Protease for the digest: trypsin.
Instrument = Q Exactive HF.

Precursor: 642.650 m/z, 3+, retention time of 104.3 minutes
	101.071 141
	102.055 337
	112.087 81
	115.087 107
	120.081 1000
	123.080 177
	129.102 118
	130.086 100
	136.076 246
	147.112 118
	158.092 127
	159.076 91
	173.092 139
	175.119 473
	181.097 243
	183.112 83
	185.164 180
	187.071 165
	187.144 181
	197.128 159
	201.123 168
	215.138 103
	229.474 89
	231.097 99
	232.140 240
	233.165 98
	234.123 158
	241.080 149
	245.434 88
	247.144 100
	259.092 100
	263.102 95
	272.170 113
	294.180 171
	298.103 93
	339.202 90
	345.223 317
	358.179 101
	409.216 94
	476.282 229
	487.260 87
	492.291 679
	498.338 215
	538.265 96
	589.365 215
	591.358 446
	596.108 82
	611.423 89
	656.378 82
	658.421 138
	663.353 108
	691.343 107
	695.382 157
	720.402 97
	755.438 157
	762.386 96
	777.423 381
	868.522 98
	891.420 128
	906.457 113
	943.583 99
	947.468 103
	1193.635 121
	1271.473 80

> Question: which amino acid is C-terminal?
That is arginine (R).

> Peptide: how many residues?
Length: 17 residues.

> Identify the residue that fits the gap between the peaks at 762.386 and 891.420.
gap=129.034; residue=glutamate (E); residue mass=129.043

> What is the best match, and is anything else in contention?
#1 LGPLM[Oxidation]YAEEEGEVFLGR (confidence 99%)

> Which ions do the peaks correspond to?
- 102.055: immonium E
- 112.087: immonium R-NH3
- 120.081: immonium F
- 136.076: immonium Y
- 158.092: y1-NH3
- 159.076: internal EG-CO
- 175.119: y1
- 187.071: internal EG
- 231.097: internal EE-CO
- 232.140: y2
- 241.080: internal EE-H2O
- 247.144: internal VF
- 259.092: internal EE
- 345.223: y3
- 358.179: internal PLM[Oxidation]
- 492.291: y4
- 591.358: y5
- 663.353: a6
- 691.343: b6
- 720.402: y6
- 762.386: b7
- 777.423: y7
- 891.420: b8
- 906.457: y8

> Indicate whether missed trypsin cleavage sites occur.
Zero missed sites.